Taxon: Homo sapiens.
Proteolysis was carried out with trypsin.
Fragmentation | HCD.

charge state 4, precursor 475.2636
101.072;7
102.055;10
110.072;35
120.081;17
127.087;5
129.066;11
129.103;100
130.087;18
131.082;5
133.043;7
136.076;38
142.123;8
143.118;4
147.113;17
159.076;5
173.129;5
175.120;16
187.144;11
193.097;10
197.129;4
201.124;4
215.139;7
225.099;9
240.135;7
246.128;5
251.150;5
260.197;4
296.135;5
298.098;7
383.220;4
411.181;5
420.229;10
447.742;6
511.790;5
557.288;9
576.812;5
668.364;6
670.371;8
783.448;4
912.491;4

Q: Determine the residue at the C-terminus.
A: K, lysine.

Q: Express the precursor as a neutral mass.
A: Subtract 1.00728 from the m/z and multiply the result by 4: 1897.025 Da.

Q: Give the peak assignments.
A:
102.055,imm. E
110.072,imm. H
129.103,y1-H2O
130.087,y1-NH3
131.082,TG-CO internal
133.043,imm. C(cam)
136.076,imm. Y
147.113,y1
159.076,TG internal
187.144,a2
197.129,b2-H2O
215.139,b2
225.099,SH internal
251.150,LH internal
260.197,y2
296.135,SHA internal
298.098,HC(cam) internal
411.181,LHC(cam) internal
420.229,y3
511.790,y8-H2O 2+
557.288,y4
668.364,y11 2+
670.371,y5
912.491,y7

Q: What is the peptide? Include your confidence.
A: ITGYKSHAKEILHC(cam)LK
Match confidence: 0.99

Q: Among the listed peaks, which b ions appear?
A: b2.